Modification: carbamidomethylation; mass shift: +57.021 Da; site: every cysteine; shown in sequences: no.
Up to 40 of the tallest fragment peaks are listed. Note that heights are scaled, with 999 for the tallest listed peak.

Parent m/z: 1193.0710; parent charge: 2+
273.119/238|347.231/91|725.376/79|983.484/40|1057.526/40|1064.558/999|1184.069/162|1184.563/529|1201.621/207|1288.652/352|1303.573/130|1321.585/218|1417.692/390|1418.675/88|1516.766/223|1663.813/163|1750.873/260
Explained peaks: b3 273.119, y3 347.231, y6 725.376, y17 2+ 983.484, y9 1064.558, precursor-H2O 2+ 1184.069, precursor-NH3 2+ 1184.563, y10 1201.621, y11 1288.652, b12-H2O 1303.573, b12 1321.585, y12 1417.692, y13 1516.766, y14 1663.813, y15 1750.873
Proposed sequence: SGQFNTSFVESHPELTNYSIK (99%)
Molecular formula: C106H157N27O36
Bonds covered: 11 of 20
From protein: Biotin carboxylase (pycA, Q88C36)
Taxon: Pseudomonas putida
Measured neutral mass: 2384.127 Da
Residues whose order the peaks leave open: S1-Q3, N5-T6, P13-L15, T16-Y18, S19-K21

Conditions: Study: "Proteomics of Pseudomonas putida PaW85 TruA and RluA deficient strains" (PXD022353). The sample was taken from Pseudomonas putida KT2440. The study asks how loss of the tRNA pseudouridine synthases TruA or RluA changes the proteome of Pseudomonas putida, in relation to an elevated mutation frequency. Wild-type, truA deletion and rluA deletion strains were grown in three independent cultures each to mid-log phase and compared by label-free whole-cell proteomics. Recorded for this sample: strain: PaW85 (KT2440 isogenic); material: whole cells; genotype: rluA deletion; medium: M9 glucose + casamino acids; time: mid-log phase. Protease for the digest: trypsin. The instrument used was LTQ Orbitrap XL.